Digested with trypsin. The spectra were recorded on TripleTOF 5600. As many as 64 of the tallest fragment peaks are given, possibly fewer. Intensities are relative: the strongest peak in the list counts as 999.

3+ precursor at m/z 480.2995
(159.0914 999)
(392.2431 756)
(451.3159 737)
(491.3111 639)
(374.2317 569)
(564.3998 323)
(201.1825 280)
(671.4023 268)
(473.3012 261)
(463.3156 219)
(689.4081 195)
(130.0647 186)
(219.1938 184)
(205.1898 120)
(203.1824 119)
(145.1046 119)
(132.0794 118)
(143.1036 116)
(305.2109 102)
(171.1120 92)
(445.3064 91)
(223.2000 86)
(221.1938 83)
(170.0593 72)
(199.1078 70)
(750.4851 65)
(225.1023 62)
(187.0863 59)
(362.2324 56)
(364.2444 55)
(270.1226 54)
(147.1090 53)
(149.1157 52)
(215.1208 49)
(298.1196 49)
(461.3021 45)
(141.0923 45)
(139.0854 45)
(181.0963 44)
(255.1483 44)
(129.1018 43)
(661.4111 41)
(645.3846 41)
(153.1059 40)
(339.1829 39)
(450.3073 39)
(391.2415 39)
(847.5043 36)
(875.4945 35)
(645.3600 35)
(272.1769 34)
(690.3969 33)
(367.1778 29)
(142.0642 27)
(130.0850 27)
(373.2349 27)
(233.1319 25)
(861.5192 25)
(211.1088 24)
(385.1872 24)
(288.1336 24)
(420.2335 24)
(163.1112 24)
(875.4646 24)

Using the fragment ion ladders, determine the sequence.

The precursor ion at m/z 480.2995 carries charge 3+, so its neutral mass is 1437.877 Da.

y series | from C-terminus | start H2O + H+ (19.018):
y1 451.3159: +432.2981 = K(+304.21)
y2 564.3998: +113.0839 = L/I
y3 750.4851: +186.0853 = W
From the final y ion to the full peptide (MH+): 688.40 = an unread stretch

b series | from N-terminus | start H+ (1.007):
b1 392.2431: +391.2358 = S with the terminal +304.21
b2 491.3111: +99.0680 = V
b4 689.4081: +198.0970 = possibly P + T
b5 875.4945: +186.0864 = W
MH+ - H2O - last b ion: 545.38 = possibly K(+304.21) + L/I

That gives (+304.21)-SV[198.0970 Da]WLK(+304.21); these steps do not settle the rest. Mass does not tell L from I, so L stands for either.

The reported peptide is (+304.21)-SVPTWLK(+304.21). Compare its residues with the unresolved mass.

198.0970 Da is PT, whose residues add up to 198.100.
Whole peptide: calculated 1437.881 Da, measured 1437.877.

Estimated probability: 0.99
Interpreted peaks: y1 451.3159, y2 564.3998, y3 750.4851, b1 392.2431, b2 491.3111, b4 689.4081, b5 875.4945, b2-H2O 473.3012, b4-H2O 671.4023, a1 364.2444, a2 463.3156, a4 661.4111, internal-PT-CO 171.1120, internal-PT-H2O 181.0963, internal-PT 199.1078, internal-TW-H2O 270.1226, internal-TW 288.1336, internal-PTW-H2O 367.1778, internal-PTW 385.1872, immonium W 159.0914, intact tag 305.2109